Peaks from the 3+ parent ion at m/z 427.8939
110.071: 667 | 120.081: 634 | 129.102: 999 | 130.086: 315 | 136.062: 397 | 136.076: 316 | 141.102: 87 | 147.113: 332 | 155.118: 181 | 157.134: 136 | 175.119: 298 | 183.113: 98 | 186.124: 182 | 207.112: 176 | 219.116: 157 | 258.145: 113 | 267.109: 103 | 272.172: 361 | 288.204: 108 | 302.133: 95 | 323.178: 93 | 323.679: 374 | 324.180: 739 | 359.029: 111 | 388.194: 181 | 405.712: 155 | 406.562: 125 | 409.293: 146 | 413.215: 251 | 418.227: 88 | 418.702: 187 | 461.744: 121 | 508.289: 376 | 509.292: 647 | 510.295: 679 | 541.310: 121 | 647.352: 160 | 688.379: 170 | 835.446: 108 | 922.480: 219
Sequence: M[+15.9949]VISFFKHEK
Match confidence: confident, 99%
Next best: none in contention
Monoisotopic mass: 1280.6587 Da; Mass error: +0.9 ppm
Matched peaks:
H immonium 110.071
F immonium 120.081
y1-18 129.102
y1-17 130.086
y1 147.113
b2-64 183.113
y3^2 207.112
a2 219.116
y2-18 258.145
parent-64^3 406.562
y3 413.215
y6^2 418.227
y7^2 461.744
y4 541.310
y5 688.379
y6 835.446
y7 922.480

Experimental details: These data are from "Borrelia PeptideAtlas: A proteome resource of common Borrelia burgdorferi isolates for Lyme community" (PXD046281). Organism: Borreliella burgdorferi.